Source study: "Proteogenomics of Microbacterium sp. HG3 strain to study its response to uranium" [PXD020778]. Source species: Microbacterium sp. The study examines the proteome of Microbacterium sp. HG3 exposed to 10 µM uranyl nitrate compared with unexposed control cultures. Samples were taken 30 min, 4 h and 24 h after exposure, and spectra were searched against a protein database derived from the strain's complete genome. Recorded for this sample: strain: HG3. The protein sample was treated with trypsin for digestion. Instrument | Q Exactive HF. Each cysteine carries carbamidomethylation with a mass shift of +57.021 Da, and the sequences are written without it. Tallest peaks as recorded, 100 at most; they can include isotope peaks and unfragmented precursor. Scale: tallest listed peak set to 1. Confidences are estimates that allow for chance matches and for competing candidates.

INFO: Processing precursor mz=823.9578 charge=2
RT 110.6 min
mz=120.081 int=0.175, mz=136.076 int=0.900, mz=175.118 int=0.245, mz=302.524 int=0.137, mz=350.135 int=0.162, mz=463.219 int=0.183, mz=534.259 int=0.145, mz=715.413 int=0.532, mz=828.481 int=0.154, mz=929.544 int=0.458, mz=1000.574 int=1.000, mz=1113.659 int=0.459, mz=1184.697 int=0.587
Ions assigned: {"136.076": "immonium Y", "175.118": "y1+", "350.135": "b3+", "463.219": "b4+", "534.259": "b5+", "715.413": "y7+", "828.481": "y8+", "929.544": "y9+", "1000.574": "y10+", "1113.659": "y11+", "1184.697": "y12+"}
Best hit: ADYLAIATIAAGEIVR - very high
Error: -1.7 ppm
Matched intensity: 94%
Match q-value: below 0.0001
Neutral mass: 1645.901 Da
Order not shown by the fragments: A1-Y3, A10-V15